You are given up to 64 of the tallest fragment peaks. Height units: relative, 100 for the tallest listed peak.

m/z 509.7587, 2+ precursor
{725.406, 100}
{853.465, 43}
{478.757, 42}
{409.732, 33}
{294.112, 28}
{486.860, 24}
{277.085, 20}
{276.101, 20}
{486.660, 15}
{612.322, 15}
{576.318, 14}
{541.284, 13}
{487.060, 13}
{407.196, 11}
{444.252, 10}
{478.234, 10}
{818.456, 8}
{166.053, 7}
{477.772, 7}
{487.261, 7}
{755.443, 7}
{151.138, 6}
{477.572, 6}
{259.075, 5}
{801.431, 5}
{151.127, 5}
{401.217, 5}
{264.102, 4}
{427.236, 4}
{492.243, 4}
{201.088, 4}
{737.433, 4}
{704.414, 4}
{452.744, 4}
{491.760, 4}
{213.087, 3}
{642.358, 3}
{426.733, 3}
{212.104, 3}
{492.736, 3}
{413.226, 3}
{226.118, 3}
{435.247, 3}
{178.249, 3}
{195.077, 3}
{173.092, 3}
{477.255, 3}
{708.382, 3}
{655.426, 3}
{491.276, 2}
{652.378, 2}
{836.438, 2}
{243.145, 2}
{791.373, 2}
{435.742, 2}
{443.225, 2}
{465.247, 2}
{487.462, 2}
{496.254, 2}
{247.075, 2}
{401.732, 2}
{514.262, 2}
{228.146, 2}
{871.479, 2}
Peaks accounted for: 166.053 y1; 228.146 b2; 276.101 y2-18; 277.085 y2-17; 294.112 y2; 407.196 y3; 413.226 b4; 427.236 b8^2; 478.234 y4; 541.284 b5; 612.322 b6; 708.382 b7-17; 725.406 b7; 791.373 y7; 836.438 b8-17; 853.465 b8
Leading candidate: ARANQAIQM[+15.9949], probability 0.99
Mods: oxidation on M9; Error: +0.3 ppm; Explained intensity: 49%; Cleavages seen: 6 of 8; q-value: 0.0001; Measured neutral mass: 1017.503 Da; Order not shown by the fragments: A1-R2, A3-N4

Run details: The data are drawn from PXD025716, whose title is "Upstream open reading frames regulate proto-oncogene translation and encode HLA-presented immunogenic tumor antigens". The sample analysed here came from Homo sapiens. Sample conditions: material: CD34-enriched hematopoietic progenitor cells from mobilized blood; clinical group: benign (no hematological malignancy); extract: HLA class I peptides (W6/32 immunoaffinity); method: nano-LC-MS/MS, Orbitrap Fusion Lumos, CID, positive. Measurement was carried out with no protease digestion. The spectra were recorded with CID fragmentation.